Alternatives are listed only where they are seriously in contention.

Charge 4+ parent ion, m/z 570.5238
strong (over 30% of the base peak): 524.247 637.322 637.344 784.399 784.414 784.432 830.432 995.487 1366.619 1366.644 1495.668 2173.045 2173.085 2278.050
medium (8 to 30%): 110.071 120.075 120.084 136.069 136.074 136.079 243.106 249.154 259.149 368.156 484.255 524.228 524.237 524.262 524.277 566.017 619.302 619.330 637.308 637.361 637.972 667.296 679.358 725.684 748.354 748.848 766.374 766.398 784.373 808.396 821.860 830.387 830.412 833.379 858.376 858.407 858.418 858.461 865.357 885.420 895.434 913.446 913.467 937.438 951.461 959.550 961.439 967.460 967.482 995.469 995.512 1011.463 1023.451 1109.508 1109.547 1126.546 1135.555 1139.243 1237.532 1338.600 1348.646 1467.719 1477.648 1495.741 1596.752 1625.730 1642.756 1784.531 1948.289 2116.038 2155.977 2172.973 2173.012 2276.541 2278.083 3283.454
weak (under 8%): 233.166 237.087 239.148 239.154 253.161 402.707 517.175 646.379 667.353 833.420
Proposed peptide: YLDRYFHNQEEFLRFDS
Assignment confidence: very strong
Formula: C105H143N27O31
Calculated mass: 2278.0443 Da
Precursor error: +9.5 ppm
Source protein: HLA class II histocompatibility antigen, DR beta 3 chain (HLA-DRB3, P79483)
Location: 55-71
Protein's organism: Homo sapiens
Fragment matches: y3 (368.156); y4 (524.247); y5 (637.322); y6 (784.399); y7 (913.446); y16 (2116.038); b6 (858.418); b7 (995.469); b8 (1109.508); b9 (1237.532); b9 2+ (619.302); b10 (1366.619); b11 (1495.668); b11 2+ (748.354); b12 (1642.756); b12 2+ (821.860); b14 3+ (637.972); y5-H2O (619.330); y6-H2O (766.398); y7-H2O (895.434); b2-H2O (259.149); b10-H2O (1348.646); b11-H2O (1477.648); b12-NH3 (1625.730); b16-H2O (2155.977); a2 (249.154); a6 (830.412); a7 (967.482); parent-H2O 4+ (566.017); imm H (110.071); imm Y (136.074); b11 2+ M+1 (748.848)

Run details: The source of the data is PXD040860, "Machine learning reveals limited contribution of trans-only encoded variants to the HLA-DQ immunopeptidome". The sample was obtained from Homo sapiens. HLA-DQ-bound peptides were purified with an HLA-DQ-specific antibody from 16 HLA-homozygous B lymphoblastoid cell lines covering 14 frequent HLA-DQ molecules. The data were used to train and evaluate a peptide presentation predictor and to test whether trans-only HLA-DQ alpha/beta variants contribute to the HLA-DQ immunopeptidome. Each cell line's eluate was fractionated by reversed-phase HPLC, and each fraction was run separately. Sample details: run type: fraction series; strain: IHW09023; material: HLA-homozygous B lymphoblastoid cells; medium: RPMI with 15% fetal bovine serum and sodium pyruvate; extract: HLA-DQ-bound peptides (SPVL3 antibody affinity eluate); fraction: RP-HPLC fraction 23. Undigested sample; no protease applied. What were the spectra measured on? TripleTOF 5600.